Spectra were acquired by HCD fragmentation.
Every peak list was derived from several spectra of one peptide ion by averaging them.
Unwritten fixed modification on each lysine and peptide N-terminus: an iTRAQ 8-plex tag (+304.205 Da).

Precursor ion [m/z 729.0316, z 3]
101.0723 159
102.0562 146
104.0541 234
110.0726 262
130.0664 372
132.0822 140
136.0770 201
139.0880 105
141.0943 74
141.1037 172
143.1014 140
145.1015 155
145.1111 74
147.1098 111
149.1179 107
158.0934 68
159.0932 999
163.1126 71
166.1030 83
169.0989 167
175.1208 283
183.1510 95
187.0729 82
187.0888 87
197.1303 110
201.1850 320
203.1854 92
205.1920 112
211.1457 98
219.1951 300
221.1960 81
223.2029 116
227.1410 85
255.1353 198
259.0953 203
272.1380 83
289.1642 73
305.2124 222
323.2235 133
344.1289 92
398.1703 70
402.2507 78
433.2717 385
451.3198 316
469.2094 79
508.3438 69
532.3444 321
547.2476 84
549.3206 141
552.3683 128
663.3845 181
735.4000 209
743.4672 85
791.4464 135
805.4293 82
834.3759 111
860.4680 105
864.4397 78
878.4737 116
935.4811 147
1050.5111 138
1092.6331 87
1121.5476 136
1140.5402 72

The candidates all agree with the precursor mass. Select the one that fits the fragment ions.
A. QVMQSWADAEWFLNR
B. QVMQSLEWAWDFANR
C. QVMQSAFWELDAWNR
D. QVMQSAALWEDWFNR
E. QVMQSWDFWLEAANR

QVMQSWADAEWFLNR, listed as A. Number of matched b and y ions: 14 for A, 7 for B, 7 for C, 7 for D and 8 for E.

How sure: 99%
Interpreted peaks: 159.0932 -> immonium W | 433.2717 -> b1+ | 532.3444 -> b2+ | 175.1208 -> y1+ | 104.0541 -> immonium M | 305.2124 -> whole tag | 735.4000 -> y5+ | 663.3845 -> b3+ | 101.0723 -> immonium Q | 935.4811 -> y7+ | 102.0562 -> immonium E | 549.3206 -> y4+ | 1050.5111 -> y8+ | 1121.5476 -> y9+ | 791.4464 -> b4+ | 878.4737 -> b5+ | 860.4680 -> b5-H2O+ | 272.1380 -> y2-NH3+ | 864.4397 -> y6+ | 402.2507 -> y3+ | 289.1642 -> y2+ | 158.0934 -> y1-NH3+